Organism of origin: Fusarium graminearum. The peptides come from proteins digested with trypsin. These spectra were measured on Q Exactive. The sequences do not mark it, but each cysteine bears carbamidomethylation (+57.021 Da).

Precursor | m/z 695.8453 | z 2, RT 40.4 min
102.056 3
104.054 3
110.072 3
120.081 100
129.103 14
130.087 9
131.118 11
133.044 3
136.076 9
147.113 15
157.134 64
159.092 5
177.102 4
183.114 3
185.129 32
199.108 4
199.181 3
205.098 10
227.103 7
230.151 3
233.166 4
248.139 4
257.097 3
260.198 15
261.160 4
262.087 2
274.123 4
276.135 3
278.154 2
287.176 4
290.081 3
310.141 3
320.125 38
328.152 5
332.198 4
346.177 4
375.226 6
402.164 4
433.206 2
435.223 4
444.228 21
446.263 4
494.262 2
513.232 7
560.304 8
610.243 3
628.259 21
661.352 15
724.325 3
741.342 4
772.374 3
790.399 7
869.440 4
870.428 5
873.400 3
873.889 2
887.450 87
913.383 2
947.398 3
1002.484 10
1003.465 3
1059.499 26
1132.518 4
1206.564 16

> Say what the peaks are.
{"immonium E": 102.056, "immonium F": 120.081, "y1-H2O": 129.103, "y1-NH3": 130.087, "y1": 147.113, "a2": 157.134, "int. FG-CO": 177.102, "b2": 185.129, "int. PE-CO": 199.108, "int. FG": 205.098, "int. PE": 227.103, "int. LF-CO": 233.166, "y2": 260.198, "int. LF": 261.160, "int. PET-H2O": 310.141, "int. FGD": 320.125, "int. PET": 328.152, "b3": 332.198, "y3": 375.226, "int. TNAD": 402.164, "int. LFGD": 433.206, "y8-H2O++": 435.223, "y8++": 444.228, "y4": 446.263, "int. PETNA": 513.232, "y5": 560.304, "int. PETNAD": 628.259, "y6": 661.352, "y7": 790.399, "y8-H2O": 869.440, "y8-NH3": 870.428, "y8": 887.450, "y9": 1002.484, "y10": 1059.499, "y11": 1206.564}

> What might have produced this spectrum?
1. ALFGDPETNADLK 0.99